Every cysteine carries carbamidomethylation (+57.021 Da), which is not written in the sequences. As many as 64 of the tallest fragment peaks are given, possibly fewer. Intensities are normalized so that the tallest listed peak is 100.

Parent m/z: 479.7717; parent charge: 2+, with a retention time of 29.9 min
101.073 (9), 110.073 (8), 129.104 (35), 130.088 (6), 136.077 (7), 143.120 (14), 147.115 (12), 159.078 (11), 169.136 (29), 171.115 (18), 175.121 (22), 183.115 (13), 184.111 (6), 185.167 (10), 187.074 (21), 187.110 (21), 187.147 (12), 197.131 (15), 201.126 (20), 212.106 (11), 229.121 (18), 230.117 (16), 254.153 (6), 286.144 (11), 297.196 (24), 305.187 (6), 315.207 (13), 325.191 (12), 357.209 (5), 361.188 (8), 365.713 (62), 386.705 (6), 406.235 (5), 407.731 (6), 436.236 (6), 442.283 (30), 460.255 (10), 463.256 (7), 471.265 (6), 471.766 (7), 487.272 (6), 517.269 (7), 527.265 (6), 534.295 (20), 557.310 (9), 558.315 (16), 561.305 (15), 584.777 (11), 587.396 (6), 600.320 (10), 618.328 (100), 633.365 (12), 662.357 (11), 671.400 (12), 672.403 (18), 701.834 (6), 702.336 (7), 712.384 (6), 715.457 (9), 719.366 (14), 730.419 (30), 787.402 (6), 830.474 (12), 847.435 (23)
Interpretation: LDPVQATSK
Estimated confidence: 0.99
Mods: none
Calculated mass: 957.5131 Da
Explained intensity: 27%
Bonds covered: 5 of 8
Observed mass: 957.529 Da
Residues the ladder does not order: L1-D2, A6-S8
Interpreted peaks: 147.115 y1 | 406.235 y4 | 534.295 y5 | 633.365 y6 | 730.419 y7 | 365.713 y7²⁺ | 229.121 b2 | 129.104 y1-H2O | 130.088 y1-NH3 | 517.269 y5-NH3 | 201.126 a2 | 325.191 int(PVQ) | 101.073 Imm-Q
Probably mixed in: AGTIGTVADR, 2+, precursor 480.77. Ions: 175.121 y1 | 230.117 b3 | 361.188 y3 | 460.255 y4 | 561.305 y5 | 618.328 y6

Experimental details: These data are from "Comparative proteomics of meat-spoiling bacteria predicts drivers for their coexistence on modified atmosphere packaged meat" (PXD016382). Recorded for this sample: material: bacterial cells; medium: meat simulation medium; time: exponential growth phase. The protease used was trypsin. The fragmentation method was HCD, and the measurements were made on Q Exactive HF-X.